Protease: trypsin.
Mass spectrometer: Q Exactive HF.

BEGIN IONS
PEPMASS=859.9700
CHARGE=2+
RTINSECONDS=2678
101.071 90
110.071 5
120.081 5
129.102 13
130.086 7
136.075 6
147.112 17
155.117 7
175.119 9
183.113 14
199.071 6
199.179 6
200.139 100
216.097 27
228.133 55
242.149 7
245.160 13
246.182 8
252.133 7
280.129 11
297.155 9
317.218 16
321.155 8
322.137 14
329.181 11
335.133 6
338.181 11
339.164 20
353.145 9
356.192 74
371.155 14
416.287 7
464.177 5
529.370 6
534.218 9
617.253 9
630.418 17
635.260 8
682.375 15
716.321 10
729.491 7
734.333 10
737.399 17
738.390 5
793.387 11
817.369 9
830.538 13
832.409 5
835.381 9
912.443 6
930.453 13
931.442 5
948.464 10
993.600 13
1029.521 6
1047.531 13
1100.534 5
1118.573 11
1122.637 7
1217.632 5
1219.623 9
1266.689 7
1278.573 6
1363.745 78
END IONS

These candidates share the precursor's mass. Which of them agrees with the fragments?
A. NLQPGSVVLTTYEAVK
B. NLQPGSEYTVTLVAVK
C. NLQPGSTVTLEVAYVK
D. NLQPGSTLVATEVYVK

The answer is B.

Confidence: 99%
Peaks accounted for: Imm-Q (101.071) | y(1)-H2O (129.102) | y(1)-NH3 (130.086) | Imm-Y (136.075) | y(1) (147.112) | a(2) (200.139) | b(2) (228.133) | LQ internal (242.149) | y(2) (246.182) | y(3) (317.218) | b(3)-H2O (338.181) | b(3)-NH3 (339.164) | b(3) (356.192) | PGSE internal (371.155) | y(4) (416.287) | y(5) (529.370) | PGSEY internal (534.218) | y(6) (630.418) | y(13) 2+ (682.375) | y(7) (729.491) | y(14)-H2O 2+ (737.399) | y(8) (830.538) | y(9) (993.600) | y(10) (1122.637) | y(12) (1266.689) | y(13) (1363.745)